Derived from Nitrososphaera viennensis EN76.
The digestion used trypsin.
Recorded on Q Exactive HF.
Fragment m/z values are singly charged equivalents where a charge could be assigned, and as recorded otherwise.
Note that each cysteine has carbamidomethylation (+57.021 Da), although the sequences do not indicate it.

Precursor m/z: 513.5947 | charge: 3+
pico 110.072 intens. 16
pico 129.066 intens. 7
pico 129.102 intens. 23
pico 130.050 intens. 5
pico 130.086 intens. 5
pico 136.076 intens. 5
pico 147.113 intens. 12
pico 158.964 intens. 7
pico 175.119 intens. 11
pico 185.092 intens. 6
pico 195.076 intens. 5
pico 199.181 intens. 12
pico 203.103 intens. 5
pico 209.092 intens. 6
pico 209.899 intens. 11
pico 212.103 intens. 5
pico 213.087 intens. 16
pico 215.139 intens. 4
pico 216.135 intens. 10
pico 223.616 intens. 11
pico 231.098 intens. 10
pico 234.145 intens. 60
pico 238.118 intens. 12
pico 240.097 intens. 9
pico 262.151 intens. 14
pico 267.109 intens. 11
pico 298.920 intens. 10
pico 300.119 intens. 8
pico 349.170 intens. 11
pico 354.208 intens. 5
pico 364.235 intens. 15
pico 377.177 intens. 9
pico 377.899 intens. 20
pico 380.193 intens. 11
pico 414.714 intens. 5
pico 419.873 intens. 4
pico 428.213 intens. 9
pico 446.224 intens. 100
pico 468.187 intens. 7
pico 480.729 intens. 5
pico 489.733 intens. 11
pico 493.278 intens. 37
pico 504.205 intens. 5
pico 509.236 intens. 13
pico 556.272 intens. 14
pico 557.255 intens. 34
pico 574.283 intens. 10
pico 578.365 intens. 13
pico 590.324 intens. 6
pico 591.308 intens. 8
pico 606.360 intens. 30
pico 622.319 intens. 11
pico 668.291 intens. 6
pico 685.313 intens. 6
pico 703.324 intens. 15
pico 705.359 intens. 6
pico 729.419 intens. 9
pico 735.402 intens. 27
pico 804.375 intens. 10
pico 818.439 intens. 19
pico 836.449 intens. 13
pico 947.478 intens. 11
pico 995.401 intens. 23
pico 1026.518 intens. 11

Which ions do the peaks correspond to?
{"147.113": "y(1)", "234.145": "y(2)", "349.170": "y(3)", "446.224": "y(4)", "223.616": "y(4)++", "574.283": "y(5)", "703.324": "y(6)", "804.375": "y(7)", "364.235": "b(3)", "493.278": "b(4)", "606.360": "b(5)", "735.402": "b(6)", "836.449": "b(7)", "129.102": "y(1)-H2O", "130.086": "y(1)-NH3", "216.135": "y(2)-H2O", "428.213": "y(4)-H2O", "556.272": "y(5)-H2O", "557.255": "y(5)-NH3", "685.313": "y(6)-H2O", "818.439": "b(7)-H2O", "947.478": "b(8)-H2O", "199.181": "a(2)", "578.365": "a(5)", "185.092": "int. PD-CO", "203.103": "int. ET-CO", "213.087": "int. PD", "231.098": "int. ET", "267.109": "int. HE", "300.119": "int. PDS", "380.193": "int. IHE", "509.236": "int. HELE", "110.072": "immonium H"}

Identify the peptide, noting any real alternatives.
LIHELETEQPDSK
ID confidence: 0.99

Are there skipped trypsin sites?
Zero.

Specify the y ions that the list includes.
y1, y2, y3, y4, y5, y6 and y7.

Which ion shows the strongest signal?
What appears at m/z 446.224 is y(4), namely the last 4 residues (PDSK), charge 1+.

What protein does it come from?
Radical SAM domain protein (NVIE_028400, A0A060HKS1), residues 461 to 473.